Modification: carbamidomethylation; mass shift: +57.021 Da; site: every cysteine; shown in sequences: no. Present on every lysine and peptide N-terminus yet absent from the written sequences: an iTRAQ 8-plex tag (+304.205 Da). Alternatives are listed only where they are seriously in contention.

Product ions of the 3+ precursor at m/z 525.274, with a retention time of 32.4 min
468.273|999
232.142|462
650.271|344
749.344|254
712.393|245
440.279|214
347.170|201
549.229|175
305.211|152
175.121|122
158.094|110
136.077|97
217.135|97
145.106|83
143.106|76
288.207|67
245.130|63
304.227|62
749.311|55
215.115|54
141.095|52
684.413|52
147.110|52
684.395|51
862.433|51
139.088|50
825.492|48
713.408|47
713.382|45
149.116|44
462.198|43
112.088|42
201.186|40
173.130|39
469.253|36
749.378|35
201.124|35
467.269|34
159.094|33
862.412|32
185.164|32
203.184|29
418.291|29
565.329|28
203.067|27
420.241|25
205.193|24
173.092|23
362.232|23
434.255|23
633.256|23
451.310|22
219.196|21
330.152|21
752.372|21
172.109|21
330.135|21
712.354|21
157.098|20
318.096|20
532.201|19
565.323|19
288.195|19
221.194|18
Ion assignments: {"b1": 468.273, "y2": 232.142, "y6": 650.271, "y7": 749.344, "b3": 712.393, "a1": 440.279, "y3": 347.170, "y5": 549.229, "y1": 175.121, "y1-NH3": 158.094, "Imm-Y": 136.077, "PF-CO internal": 217.135, "PF internal": 245.130, "y2-NH3": 215.115, "a3": 684.395, "y8": 862.433, "b4": 825.492, "y4": 462.198, "Imm-R-NH3": 112.088, "VT-CO internal": 173.130, "VT internal": 201.124, "b2": 565.329, "SD internal": 203.067, "y6-NH3": 633.256, "y3-NH3": 330.135, "SDD internal": 318.096, "y5-NH3": 532.201}
Interpretation: YPFIVTSDDGR
Posterior probability: 99%
Other candidates: -
Chemical formula: C64[13C]7H108N17[15N]O22
Share of listed intensity explained: 73%
Bonds covered: 10 of 10
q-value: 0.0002
From protein: 5'-nucleotidase (NT5E, A0ABI7XXH5)
Location: 263-273
Organism: Felis catus
Residues the ladder does not order: none

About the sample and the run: Taxon: Felis catus. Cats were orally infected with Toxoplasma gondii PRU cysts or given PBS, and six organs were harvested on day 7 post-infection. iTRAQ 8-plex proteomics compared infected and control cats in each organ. Proteins were proteolysed with trypsin. Spectra from TripleTOF 5600.